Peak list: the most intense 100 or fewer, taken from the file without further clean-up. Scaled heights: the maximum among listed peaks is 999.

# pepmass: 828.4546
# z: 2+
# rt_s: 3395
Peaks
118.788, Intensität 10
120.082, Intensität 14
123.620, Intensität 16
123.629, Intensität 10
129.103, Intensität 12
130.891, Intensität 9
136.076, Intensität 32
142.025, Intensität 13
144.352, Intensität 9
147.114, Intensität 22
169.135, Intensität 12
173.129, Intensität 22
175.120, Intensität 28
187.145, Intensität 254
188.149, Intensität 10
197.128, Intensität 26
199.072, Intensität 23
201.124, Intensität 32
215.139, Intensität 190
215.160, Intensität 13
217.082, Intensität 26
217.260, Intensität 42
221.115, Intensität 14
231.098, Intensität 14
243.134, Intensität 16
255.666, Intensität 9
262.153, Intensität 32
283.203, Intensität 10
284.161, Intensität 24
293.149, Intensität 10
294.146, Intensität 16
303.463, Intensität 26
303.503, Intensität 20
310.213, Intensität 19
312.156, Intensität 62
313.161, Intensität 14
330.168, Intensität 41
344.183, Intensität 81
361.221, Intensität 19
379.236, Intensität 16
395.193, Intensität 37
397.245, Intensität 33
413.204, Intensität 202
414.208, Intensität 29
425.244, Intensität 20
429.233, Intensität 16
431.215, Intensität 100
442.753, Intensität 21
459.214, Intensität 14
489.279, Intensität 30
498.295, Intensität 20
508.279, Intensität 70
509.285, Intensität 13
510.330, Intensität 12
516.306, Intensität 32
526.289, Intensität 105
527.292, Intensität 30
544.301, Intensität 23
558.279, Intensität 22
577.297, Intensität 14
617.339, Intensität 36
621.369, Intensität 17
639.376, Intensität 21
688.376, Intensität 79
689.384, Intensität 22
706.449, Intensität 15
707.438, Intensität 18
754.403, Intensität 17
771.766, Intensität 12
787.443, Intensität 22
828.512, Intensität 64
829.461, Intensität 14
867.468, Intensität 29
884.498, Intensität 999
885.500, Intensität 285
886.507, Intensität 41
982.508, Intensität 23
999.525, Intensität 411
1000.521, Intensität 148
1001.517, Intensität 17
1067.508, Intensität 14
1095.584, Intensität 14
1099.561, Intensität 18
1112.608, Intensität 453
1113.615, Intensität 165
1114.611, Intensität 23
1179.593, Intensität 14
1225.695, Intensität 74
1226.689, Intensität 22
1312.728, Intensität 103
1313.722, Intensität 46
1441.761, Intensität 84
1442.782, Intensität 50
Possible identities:
- TIESILDPVAQQVSR (confident)
Calculated monoisotopic mass: 1654.8890 Da
Explained intensity: 84%
Bond coverage: 13 of 14
Measured neutral mass: 1654.895 Da
Residues the ladder does not order: T1-I2
Fragment annotation: 175.12 y1, 262.15 y2, 361.22 y3, 489.28 y4, 617.34 y5, 688.38 y6, 787.44 y7, 884.50 y8, 442.75 y8++, 999.53 y9, 1112.61 y10, 1225.70 y11, 1312.73 y12, 1441.76 y13, 215.14 b2, 344.18 b3, 431.22 b4, 544.30 b5, 867.47 y8-NH3, 982.51 y9-NH3, 1095.58 y10-NH3, 197.13 b2-H2O, 413.20 b4-H2O, 526.29 b5-H2O, 639.38 b6-H2O, 754.40 b7-H2O, 187.15 a2, 516.31 a5, 173.13 int(SI-CO), 199.07 int(ES-H2O), 201.12 int(SI), 217.08 int(ES), 243.13 int(IE), 312.16 int(DPV), 330.17 int(IES), 425.24 int(LDPV), 429.23 int(SILD), 188.15 a2 isotope, 313.16 int(DPV) isotope, 414.21 b4-H2O isotope, 527.29 b5-H2O isotope, 689.38 y6 isotope, 885.50 y8 isotope, 886.51 y8 2nd isotope, 1000.52 y9 isotope, 1001.52 y9 2nd isotope, 1113.62 y10 isotope, 1114.61 y10 2nd isotope, 1226.69 y11 isotope, 1313.72 y12 isotope

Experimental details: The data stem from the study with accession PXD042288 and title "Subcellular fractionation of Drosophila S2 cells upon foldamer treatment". Taxonomy: Drosophila melanogaster. Experimental condition: material: cultured cells; medium: Schneider's Drosophila medium; time: 48 h. Protein digestion was performed with trypsin. MS/MS on Q Exactive HF, fragmentation by HCD.